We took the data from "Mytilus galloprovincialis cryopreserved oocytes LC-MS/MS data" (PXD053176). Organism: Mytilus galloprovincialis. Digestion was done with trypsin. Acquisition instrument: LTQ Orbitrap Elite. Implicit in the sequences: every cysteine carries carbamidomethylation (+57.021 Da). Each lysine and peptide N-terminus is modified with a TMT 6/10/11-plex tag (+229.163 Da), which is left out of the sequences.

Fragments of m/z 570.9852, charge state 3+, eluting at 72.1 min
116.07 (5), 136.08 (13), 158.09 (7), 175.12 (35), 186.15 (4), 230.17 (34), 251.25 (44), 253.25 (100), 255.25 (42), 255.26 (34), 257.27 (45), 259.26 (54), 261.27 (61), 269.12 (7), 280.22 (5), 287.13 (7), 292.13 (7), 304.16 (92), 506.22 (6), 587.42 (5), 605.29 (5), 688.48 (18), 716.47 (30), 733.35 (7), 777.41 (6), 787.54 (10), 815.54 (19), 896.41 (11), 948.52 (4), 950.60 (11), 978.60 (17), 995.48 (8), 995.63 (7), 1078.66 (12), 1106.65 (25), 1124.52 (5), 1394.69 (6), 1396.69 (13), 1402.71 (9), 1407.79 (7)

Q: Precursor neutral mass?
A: With 1.00728 as the proton mass, (m/z − 1.00728) × 3 = 1709.934 Da.

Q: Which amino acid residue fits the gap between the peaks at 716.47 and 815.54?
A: Gap: 99.07 | Match: valine (V) | Residue mass: 99.07

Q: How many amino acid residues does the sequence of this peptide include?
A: The peptide is 10 residues long.

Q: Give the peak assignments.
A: [(136.08, "immonium Y"), (158.09, "y1-NH3"), (175.12, "y1"), (230.17, "cleaved tag"), (287.13, "y2-NH3"), (304.16, "y2"), (506.22, "y4"), (587.42, "b1"), (605.29, "y5"), (688.48, "a2"), (716.47, "b2"), (733.35, "y6"), (787.54, "a3"), (815.54, "b3"), (896.41, "y7"), (950.60, "a4"), (978.60, "b4"), (995.48, "y8"), (1078.66, "a5"), (1106.65, "b5"), (1124.52, "y9"), (1407.79, "b8")]

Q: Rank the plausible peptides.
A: KEVYQVSDER [99%]